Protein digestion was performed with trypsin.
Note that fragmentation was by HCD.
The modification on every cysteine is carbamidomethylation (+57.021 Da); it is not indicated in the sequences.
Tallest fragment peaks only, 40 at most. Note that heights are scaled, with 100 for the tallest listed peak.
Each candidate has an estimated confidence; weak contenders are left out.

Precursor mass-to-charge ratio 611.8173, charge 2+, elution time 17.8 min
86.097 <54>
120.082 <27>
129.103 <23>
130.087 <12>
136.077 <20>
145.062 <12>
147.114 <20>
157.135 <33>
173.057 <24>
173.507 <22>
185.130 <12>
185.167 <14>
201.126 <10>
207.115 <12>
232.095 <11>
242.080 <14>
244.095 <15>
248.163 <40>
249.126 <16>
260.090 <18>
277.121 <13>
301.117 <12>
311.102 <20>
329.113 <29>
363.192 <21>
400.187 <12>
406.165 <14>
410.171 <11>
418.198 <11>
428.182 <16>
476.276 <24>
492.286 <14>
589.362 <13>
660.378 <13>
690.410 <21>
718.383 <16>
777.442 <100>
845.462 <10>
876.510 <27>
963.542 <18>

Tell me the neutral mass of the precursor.
1221.620 Da, the result of (m/z minus 1.00728) times 2.

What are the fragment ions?
Imm-L/I at 86.097, y1-18 at 129.103, y1-17 at 130.087, a2 at 145.062, y1 at 147.114, b2 at 173.057, a3 at 232.095, b3-18 at 242.080, y2 at 248.163, b3 at 260.090, b4-18 at 329.113, y3 at 363.192, b5-18 at 428.182, y4 at 476.276, y5 at 589.362, y6 at 690.410, y7 at 777.442, y8 at 876.510, y9 at 963.542

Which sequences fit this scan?
N(deam)GSSVSTILDTK (confidence 0.99)

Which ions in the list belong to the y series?
y1, y2, y3, y4, y5, y6, y7, y8 and y9.

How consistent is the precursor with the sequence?
theoretical_mz=611.8117; error=+9.1 ppm.

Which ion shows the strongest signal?
The peak at m/z 777.442 belongs to y7, i.e. the last 7 residues (STILDTK), charge 1+.

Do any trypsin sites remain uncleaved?
Count: 0.